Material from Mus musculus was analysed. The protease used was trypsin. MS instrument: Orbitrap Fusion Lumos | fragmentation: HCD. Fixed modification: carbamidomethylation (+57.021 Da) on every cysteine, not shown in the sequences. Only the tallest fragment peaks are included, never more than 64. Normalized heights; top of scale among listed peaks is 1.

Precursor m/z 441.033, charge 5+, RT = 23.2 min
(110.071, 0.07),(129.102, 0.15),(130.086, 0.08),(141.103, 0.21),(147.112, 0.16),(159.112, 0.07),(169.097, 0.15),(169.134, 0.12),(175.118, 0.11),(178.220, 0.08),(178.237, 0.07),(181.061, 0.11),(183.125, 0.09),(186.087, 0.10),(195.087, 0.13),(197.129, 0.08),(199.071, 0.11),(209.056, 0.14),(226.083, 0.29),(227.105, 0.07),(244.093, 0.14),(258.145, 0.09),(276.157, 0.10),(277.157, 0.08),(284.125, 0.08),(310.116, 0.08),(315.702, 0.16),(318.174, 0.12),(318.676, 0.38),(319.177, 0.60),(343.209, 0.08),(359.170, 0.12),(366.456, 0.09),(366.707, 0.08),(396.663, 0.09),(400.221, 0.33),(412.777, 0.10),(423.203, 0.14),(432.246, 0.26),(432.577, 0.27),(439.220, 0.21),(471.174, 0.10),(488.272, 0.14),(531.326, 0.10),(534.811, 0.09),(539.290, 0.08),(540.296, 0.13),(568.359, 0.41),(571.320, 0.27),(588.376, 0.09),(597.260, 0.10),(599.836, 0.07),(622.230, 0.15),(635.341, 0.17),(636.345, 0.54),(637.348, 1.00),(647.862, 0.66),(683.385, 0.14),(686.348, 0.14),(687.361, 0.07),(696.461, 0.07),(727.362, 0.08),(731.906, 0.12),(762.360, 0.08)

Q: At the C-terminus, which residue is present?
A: R, that is, arginine.

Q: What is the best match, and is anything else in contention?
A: GQAGPEGAAPAPEEDKKPKPAR [99%]

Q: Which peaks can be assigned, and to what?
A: 175.118 -> y1 | 186.087 -> b2 | 284.125 -> internal GPE | 343.209 -> y3 | 412.777 -> y7^2 | 432.246 -> y11^3 | 432.577 -> y11^3 iso1 | 471.174 -> internal PEED | 488.272 -> y13^3 | 534.811 -> y9^2 | 568.359 -> y5 | 597.260 -> b7 | 647.862 -> y11^2 | 683.385 -> y12^2 | 696.461 -> y6 | 727.362 -> internal PEEDKK | 731.906 -> y13^2

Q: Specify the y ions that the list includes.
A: y1, y3, y5, y6, y7, y9, y11, y12 and y13.

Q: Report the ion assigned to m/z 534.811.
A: Peak at m/z 534.811, assigned y9^2: the last 9 residues (EDKKPKPAR), charge 2+.

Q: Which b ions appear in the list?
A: b2 and b7.